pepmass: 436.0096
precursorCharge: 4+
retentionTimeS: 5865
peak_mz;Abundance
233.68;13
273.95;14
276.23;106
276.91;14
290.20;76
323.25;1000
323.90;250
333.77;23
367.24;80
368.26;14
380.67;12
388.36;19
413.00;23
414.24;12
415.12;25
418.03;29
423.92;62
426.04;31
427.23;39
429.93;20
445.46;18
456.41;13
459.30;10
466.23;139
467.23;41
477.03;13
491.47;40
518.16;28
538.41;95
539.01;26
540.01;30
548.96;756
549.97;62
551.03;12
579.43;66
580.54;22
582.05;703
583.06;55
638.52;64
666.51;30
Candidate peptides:
- (+229.16)-HVISWEDLRK(+229.16) | confident
Modified residues: a TMT 6/10/11-plex tag on the N-terminus and a TMT 6/10/11-plex tag on K10
Formula: C74[13C]8H131N19[15N]2O20
Monoisotopic mass: 1740.0088 Da
Matched intensity: 74%
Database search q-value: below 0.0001
Neutral mass: 1740.009 Da
Residues whose order the peaks leave open: W5-E6, L8-K10
Peak identities:
m/z 323.25: y3^2+
m/z 538.41: y6^2+
m/z 582.05: y7^2+
m/z 367.24: b1
m/z 466.23: b2
m/z 579.43: b3
m/z 666.51: b4
m/z 333.77: b4^2+
m/z 491.47: b6^2+
m/z 548.96: b7^2+
m/z 368.26: b1 M+1
m/z 467.23: b2 M+1
m/z 580.54: b3 M+1

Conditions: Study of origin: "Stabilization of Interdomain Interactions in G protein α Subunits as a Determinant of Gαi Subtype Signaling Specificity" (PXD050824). Taxonomy: Homo sapiens. Proteins were proteolysed with trypsin. For these measurements the instrument was Orbitrap Fusion and fragmentation was done by CID. MS2 resolution: low (0.5 m/z tolerance).